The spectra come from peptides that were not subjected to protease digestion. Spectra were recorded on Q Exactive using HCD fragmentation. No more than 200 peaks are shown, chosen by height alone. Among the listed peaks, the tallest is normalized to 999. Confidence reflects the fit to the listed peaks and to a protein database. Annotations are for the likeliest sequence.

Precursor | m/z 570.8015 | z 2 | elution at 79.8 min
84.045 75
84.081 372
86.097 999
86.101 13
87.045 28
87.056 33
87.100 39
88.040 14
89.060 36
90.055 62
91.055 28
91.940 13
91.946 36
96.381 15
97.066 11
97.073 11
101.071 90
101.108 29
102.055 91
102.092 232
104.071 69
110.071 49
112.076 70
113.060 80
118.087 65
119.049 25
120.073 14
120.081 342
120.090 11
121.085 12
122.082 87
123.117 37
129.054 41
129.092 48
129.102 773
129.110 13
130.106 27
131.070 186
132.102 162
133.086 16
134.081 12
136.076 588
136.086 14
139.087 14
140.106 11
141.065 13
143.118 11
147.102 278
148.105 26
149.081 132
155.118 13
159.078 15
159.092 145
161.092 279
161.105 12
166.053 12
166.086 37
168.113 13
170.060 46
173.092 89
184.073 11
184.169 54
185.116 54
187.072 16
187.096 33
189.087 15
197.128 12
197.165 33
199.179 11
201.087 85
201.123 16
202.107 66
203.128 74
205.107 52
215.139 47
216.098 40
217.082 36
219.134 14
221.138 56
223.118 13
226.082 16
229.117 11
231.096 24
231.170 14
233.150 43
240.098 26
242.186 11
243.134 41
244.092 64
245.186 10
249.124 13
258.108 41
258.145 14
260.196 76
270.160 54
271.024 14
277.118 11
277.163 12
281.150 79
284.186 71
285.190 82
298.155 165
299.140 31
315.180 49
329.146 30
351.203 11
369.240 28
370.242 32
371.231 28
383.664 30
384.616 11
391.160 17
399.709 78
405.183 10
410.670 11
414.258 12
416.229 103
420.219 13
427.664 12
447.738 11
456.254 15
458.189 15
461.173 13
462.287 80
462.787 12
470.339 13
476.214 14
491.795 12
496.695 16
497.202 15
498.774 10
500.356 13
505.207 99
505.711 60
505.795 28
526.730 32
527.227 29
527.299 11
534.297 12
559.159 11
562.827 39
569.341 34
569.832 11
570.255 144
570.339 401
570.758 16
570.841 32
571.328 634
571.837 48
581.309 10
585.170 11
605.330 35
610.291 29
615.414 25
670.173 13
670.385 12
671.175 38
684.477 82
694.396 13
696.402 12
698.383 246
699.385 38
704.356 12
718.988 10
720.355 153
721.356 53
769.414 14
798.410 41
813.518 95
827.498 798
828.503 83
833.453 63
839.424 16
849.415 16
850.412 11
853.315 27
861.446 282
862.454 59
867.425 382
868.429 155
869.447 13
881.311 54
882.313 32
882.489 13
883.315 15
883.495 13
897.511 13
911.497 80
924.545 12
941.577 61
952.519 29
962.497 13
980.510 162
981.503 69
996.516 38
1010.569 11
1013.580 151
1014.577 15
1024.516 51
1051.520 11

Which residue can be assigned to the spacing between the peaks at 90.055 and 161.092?
The two peaks differ by 71.037; this matches alanine (A), residue mass 71.037.

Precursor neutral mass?
Evaluating 2 × (m/z − 1.00728) gives 1139.588 Da.

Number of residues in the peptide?
Peptide length = 10 residues.

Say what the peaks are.
90.06 = y1 +A; 161.09 = y2 +A; 258.15 = b2 +KE; 371.23 = b3 +L; 534.30 = b4 +Y; 605.33 = b5 +A; 720.36 = b6 +D; 867.43 = b7 +F; 980.51 = b8 +I; 849.42 = b7-H2O; 962.50 = b8-H2O; 101.11 = a1; 952.52 = a8; 497.20 = int(YADF); 84.05 = E-H2O immonium; 84.08 = K-NH3 immonium; 86.10 = L/I immonium; 88.04 = D immonium; 102.06 = E immonium; 120.08 = F immonium; 136.08 = Y immonium; 121.09 = F immonium isotope; 721.36 = b6 isotope; 850.41 = b7-H2O isotope; 868.43 = b7 isotope

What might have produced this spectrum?
KELYADFIAA, almost certain, 99%

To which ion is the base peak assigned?
The peak at m/z 86.097 is the ion L/I immonium, which here means the immonium ion of leucine or isoleucine.

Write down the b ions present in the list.
b2, b3, b4, b5, b6, b7 and b8.